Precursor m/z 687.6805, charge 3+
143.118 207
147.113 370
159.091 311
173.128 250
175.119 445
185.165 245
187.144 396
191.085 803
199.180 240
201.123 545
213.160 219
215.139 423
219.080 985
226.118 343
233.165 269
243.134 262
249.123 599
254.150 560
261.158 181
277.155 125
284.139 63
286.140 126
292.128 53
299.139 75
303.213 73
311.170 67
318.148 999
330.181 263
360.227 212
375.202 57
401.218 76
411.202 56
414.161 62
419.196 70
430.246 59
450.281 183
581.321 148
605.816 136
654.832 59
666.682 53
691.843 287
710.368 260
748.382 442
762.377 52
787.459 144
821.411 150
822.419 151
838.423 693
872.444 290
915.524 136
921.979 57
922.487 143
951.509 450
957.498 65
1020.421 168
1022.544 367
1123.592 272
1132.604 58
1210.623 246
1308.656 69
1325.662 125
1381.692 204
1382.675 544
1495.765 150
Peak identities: 318.148 (b3), 219.080 (b2), 191.085 (a2), 838.423 (y6), 249.123 (TF internal), 254.150 (b3-CH4SO), 201.123 (VT internal), 1382.675 (y12), 951.509 (y7), 175.119 (y1), 748.382 (y13²⁺), 1022.544 (y8), 872.444 (y15²⁺), 691.843 (y12²⁺), 1123.592 (y9), 233.165 (FI-CO internal), 710.368 (y5), 173.128 (VT-CO internal), 1210.623 (y10), 450.281 (y3), 261.158 (FI internal), 1495.765 (y13), 581.321 (y4), 605.816 (y10²⁺), 286.140 (IGN[Deamidated] internal), 1325.662 (y11), 303.213 (y2), 419.196 (b4), 957.498 (y17²⁺), 921.979 (y16²⁺), 411.202 (y6-NH3²⁺)
Sequence: M[Oxidation]AVTFIGN[Deamidated]STAIQEMFKR (0.98)
Modified residues: oxidation on M1 and deamidation on N8
Chemical formula: C90H145N23O28S2
Precursor error: +6.1 ppm
Matched intensity: 66%
Bonds covered: 17 of 17
Measured neutral mass: 2060.020 Da
Order not fixed by the main ion series: none

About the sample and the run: Digested with trypsin. Mass spectrometer: Q Exactive HF.